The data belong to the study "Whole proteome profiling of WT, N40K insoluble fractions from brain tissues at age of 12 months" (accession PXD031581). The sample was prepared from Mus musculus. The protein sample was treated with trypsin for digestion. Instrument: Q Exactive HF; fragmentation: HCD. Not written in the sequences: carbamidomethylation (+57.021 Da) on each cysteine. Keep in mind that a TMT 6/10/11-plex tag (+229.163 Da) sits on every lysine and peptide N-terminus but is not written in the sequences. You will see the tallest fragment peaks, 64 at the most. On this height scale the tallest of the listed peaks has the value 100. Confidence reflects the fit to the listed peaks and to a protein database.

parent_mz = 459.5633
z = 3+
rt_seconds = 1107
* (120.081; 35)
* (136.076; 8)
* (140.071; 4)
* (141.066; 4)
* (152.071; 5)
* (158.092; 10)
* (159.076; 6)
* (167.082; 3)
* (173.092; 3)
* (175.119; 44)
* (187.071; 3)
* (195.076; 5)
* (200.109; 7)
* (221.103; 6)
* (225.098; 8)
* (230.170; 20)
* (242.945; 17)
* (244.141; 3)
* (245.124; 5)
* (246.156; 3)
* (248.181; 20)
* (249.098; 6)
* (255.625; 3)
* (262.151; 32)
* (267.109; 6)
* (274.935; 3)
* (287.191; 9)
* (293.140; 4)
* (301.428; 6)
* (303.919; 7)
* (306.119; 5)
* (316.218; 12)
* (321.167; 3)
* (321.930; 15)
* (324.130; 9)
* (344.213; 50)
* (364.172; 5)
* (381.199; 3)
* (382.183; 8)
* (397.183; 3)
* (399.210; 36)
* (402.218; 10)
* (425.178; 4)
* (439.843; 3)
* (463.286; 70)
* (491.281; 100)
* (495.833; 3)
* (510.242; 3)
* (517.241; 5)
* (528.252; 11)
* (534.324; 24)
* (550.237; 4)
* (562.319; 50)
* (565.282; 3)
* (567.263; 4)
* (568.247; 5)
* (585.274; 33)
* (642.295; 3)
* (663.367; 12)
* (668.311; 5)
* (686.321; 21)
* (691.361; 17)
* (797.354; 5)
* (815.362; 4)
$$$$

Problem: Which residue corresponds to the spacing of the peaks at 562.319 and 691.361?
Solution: The gap comes to 129.042. The residue that fits is glutamate (E), residue mass 129.043.

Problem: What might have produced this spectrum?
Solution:
1) GGFAETGEHSR - 99%

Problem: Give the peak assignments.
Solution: 120.081: imm F, 141.066: int. TG-H2O, 158.092: y1-NH3, 159.076: int. TG, 175.119: y1, 187.071: int. GE, 200.109: y3^2, 225.098: int. HS, 230.170: tag ion, 244.141: y2-H2O, 245.124: y2-NH3, 249.098: int. EH-H2O, 255.625: y4-H2O^2, 262.151: y2, 267.109: int. EH, 287.191: b1, 293.140: y5^2, 306.119: int. GEH-H2O, 316.218: a2, 324.130: int. GEH, 344.213: b2, 381.199: y3-H2O, 382.183: y3-NH3, 399.210: y3, 425.178: int. TGEH, 463.286: a3, 491.281: b3, 510.242: y4-H2O, 517.241: y9^2, 528.252: y4, 534.324: a4, 562.319: b4, 567.263: y5-H2O, 568.247: y5-NH3, 585.274: y5, 663.367: a5, 668.311: y6-H2O, 686.321: y6, 691.361: b5, 797.354: y7-H2O, 815.362: y7

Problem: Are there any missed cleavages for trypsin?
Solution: No missed cleavages.

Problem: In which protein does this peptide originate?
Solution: G patch domain-containing protein 2 (Gpatch2, Q7TQC7), residues 44 to 54.

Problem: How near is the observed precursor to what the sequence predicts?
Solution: m/z calculated: 459.5634. Resulting error: -0.2 ppm.